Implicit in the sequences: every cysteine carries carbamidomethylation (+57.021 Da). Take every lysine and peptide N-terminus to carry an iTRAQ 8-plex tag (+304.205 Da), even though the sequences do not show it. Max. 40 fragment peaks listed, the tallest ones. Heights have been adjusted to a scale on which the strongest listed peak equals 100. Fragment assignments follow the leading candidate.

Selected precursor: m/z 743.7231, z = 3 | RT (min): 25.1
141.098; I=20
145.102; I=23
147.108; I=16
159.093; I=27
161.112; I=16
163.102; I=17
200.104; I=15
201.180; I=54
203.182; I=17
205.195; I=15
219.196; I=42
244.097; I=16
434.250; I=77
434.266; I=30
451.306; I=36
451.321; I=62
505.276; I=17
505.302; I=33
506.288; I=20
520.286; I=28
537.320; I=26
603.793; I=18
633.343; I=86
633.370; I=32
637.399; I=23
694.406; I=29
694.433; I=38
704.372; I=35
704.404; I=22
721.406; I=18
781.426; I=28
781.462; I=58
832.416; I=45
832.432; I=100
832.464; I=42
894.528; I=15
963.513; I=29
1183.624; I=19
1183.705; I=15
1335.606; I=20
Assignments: 451.321 = y1, 637.399 = y2, 694.406 = y3, 781.462 = y4, 894.528 = y5, 434.250 = b1, 505.302 = b2, 633.343 = b3, 704.372 = b4, 832.432 = b5, 1335.606 = b9, 159.093 = W immonium
Matches:
- EAQAQMNEELSGWK, 99%
Calculated mass: 2228.1357 Da; Cleavages seen: 10 of 13; Precursor neutral mass: 2228.147 Da; Residues whose order the peaks leave open: M6-E9

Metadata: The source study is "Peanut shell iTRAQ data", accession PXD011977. The biological source of the sample is Arachis hypogaea. Sample details: run type: fraction series; material: shell; extract: high-pH reversed-phase peptide fraction; itraq channels: mixed treatment conditions. Cleaved with trypsin. Instrument for these spectra: TripleTOF 5600.